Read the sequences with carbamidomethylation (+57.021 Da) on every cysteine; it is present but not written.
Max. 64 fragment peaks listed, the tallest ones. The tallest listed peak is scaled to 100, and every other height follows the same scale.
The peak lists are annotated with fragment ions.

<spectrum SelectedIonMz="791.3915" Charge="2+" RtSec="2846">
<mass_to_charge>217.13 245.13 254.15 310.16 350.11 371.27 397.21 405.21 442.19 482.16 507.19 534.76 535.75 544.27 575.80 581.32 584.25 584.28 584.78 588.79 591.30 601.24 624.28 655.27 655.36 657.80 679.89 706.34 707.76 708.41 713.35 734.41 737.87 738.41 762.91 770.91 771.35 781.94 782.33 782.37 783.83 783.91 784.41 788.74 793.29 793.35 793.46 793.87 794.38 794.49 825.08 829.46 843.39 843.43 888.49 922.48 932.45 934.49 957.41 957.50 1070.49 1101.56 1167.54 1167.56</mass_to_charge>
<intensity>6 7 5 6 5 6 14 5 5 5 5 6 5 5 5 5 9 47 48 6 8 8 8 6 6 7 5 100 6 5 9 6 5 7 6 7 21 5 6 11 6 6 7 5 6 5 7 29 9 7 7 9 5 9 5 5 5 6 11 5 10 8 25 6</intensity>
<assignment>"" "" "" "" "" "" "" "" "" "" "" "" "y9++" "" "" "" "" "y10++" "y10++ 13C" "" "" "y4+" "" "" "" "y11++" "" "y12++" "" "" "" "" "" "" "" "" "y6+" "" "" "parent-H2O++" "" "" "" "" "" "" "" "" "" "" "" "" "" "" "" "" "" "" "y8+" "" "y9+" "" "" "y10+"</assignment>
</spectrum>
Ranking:
1. GIPFPLDAAVECHR | 0.99
Modifications: only the fixed ones
Elemental formula: C70H108N20O20S
Theoretical neutral mass: 1580.7769 Da
Explained intensity: 42%
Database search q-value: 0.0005
Measured neutral mass: 1580.768 Da
Order not fixed by the main ion series: G1-I2, D7-A8, A9-V10, E11-R14

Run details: Conditions of this sample: organism: Macaca fascicularis; material: sperm. Proteins were digested with trypsin. The peptides were measured on timsTOF Pro.